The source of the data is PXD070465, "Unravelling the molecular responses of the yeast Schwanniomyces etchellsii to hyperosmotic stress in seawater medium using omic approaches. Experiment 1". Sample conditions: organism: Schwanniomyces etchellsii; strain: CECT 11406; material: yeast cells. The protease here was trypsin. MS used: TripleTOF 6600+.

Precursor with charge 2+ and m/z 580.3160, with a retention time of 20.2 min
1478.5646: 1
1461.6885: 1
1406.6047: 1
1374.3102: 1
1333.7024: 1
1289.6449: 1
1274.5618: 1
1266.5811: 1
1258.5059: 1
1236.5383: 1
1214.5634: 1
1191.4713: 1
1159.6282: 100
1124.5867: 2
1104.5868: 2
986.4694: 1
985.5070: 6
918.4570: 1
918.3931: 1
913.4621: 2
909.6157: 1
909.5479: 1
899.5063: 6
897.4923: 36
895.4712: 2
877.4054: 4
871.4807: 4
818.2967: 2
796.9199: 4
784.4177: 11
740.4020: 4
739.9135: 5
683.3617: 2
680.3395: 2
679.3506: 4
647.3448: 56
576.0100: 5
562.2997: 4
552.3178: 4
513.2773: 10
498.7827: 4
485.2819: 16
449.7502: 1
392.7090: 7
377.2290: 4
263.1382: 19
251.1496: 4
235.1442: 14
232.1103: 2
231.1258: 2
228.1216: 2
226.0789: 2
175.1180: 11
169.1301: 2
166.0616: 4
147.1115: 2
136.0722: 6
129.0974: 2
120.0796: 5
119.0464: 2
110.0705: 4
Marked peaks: 175.1180 is y1 +R | 647.3448 is y5 | 784.4177 is y6 +H | 392.7090 is y6(2+) | 897.4923 is y7 +L | 498.7827 is y8(2+) +V | 263.1382 is b2 +YV | 513.2773 is b4 +LH | 985.5070 is b8 | 235.1442 is a2 | 485.2819 is a4 | 1159.6282 is prec | 251.1496 is LH internal | 110.0705 is imm(H) | 120.0796 is imm(F)
Peptide candidates:
1. YVLHPFLDR (near certain, 98%)
Formula: C56H82N14O13 | Theoretical neutral mass: 1158.6186 Da | Mass error: -1.0 ppm | Matched intensity: 73% | Bonds covered: 5 of 8 | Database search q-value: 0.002 | Observed mass: 1158.617 Da